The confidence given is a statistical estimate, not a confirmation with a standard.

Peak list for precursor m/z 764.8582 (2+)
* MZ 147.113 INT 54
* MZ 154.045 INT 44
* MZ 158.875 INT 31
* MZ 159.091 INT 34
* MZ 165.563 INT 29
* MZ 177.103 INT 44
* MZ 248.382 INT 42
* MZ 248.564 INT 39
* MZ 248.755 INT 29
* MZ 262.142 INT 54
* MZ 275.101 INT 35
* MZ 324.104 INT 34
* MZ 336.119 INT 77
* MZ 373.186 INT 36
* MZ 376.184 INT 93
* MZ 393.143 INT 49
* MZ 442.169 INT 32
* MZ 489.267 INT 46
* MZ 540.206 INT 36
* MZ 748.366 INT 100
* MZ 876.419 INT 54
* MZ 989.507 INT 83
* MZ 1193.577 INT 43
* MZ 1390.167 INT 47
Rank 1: DGYGFLQC(cam)VLNDK
P(correct): 99%
Elemental formula: C67H101N17O22S; Bonds covered: 9 of 12; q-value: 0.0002; Protein match: Asparagine--tRNA ligase, cytoplasmic (nars-1, Q19722); Protein positions: 147-159
Marked peaks:
- 147.113: y1
- 262.142: y2
- 336.119: b3
- 376.184: y3
- 393.143: b4
- 489.267: y4
- 540.206: b5
- 748.366: y6
- 876.419: y7
- 989.507: y8
- 1193.577: y10

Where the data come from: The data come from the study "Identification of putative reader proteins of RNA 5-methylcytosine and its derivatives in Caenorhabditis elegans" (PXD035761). The sample analysed here came from Caenorhabditis elegans. Digest: trypsin. Mass spectrometer used: Q Exactive. The peak lists were processed by MaxQuant, which moves fragments of known charge to their 1+ m/z.